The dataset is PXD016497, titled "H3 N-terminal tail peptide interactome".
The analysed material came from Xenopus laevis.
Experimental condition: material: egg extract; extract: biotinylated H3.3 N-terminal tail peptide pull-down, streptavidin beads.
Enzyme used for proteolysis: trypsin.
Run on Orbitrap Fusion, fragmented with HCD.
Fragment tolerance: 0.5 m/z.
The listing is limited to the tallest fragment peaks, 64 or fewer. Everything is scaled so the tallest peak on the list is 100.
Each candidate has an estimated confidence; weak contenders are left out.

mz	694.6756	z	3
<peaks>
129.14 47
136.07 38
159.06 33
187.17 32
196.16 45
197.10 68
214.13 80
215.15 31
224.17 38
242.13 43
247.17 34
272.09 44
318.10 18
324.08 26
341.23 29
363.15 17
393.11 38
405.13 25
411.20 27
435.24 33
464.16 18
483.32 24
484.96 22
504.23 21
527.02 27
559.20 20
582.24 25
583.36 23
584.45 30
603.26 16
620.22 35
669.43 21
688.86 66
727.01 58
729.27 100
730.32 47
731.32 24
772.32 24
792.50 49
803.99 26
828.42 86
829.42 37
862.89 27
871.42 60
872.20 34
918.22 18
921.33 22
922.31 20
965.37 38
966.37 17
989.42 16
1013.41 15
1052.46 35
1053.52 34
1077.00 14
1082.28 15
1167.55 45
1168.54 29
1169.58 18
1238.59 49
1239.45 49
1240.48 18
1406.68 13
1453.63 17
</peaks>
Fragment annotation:
ion	m/z
y5	729.27
y6	828.42
a2	214.13
prec-H2O 3+	688.86
y15 2+	871.42
y12 2+	727.01
y10	1238.59
y13 2+	792.50
y5 isotope	730.32
y9	1167.55
y2	272.09
b2	242.13
imm Y	136.07
y7	965.37
y6 isotope	829.42
y8	1052.46
y10 2+	620.22
y3	435.24
y9 2+	584.45
y9 isotope	1168.54
b3	341.23
b4-NH3	411.20
y8 2+	527.02
y15-NH3 2+ or y15-H2O 2+	862.89
b3-NH3	324.08
y4	582.24
y7 2+	483.32
y16 2+	921.33
y12 3+	484.96
y11 2+	669.43
b11 2+	559.20
y7 isotope	966.37
b10-NH3	1013.41
Rank 1: QLVSAMDVADSHVFFYPR, firm
Modified residues: none | Formula: C95H140N24O27S | Precursor mass error: +0.4 ppm | Explained intensity: 61% | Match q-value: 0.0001 | Observed mass: 2081.005 Da | Residues the ladder does not order: Q1-L2, S4-A5, P17-R18